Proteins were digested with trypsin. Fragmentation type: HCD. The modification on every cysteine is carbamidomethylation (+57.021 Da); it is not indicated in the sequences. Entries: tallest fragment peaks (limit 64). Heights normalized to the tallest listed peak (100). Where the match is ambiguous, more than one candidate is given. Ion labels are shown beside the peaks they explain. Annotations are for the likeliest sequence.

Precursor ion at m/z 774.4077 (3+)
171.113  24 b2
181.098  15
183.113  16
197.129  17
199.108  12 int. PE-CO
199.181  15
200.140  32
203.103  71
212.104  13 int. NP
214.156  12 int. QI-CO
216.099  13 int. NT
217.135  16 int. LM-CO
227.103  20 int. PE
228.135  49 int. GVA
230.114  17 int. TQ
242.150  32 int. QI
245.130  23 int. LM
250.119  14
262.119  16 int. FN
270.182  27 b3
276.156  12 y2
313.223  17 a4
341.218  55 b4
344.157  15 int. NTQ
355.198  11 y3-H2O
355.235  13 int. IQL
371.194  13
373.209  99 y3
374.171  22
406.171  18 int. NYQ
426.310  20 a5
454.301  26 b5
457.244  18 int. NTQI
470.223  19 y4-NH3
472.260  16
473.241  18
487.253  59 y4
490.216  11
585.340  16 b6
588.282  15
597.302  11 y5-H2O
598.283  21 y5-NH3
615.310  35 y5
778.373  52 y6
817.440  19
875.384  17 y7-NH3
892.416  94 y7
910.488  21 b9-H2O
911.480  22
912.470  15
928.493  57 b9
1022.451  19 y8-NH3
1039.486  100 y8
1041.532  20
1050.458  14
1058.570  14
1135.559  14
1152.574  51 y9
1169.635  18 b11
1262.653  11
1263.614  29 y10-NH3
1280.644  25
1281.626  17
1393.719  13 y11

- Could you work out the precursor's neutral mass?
  The expression (m/z − 1.00728) × 3 evaluates to 2320.201 Da.

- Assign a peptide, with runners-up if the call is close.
  IGVALMNTQIQLFNYQNPEK, probability 0.99

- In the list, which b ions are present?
  b2, b3, b4, b5, b6, b9 and b11.